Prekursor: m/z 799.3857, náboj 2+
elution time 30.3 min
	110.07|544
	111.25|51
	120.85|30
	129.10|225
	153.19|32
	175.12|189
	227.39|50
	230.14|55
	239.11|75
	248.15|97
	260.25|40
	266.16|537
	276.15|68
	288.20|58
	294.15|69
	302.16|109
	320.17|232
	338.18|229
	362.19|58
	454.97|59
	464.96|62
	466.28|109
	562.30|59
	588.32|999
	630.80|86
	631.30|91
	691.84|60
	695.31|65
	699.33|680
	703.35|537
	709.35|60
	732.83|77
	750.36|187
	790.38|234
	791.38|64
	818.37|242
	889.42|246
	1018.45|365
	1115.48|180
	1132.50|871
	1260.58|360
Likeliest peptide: VTHKNEADDYHLR
Conf.: very strong
PTMs: none
Precursor mass error: -4.8 ppm
Intensity explained: 83%
Bonds covered: 10 of 12
Source protein: Intraflagellar transport-associated protein (IFTAP, Q86VG3)
Ions assigned:
175.12	y1
288.20	y2
588.32	y4
703.35	y5
818.37	y6
889.42	y7
1018.45	y8
1132.50	y9
1260.58	y10
630.80	y10 2+
699.33	y11 2+
338.18	b3
466.28	b4
709.35	b6
1115.48	y9-NH3
320.17	b3-H2O
562.30	b5-H2O
790.38	parent-H2O 2+
239.11	int(TH)
266.16	int(HK)
110.07	H immonium
631.30	y10 2+ M+1

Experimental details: Organism of origin: Homo sapiens. Proteolytic enzyme: trypsin. Ion dissociation was performed by HCD.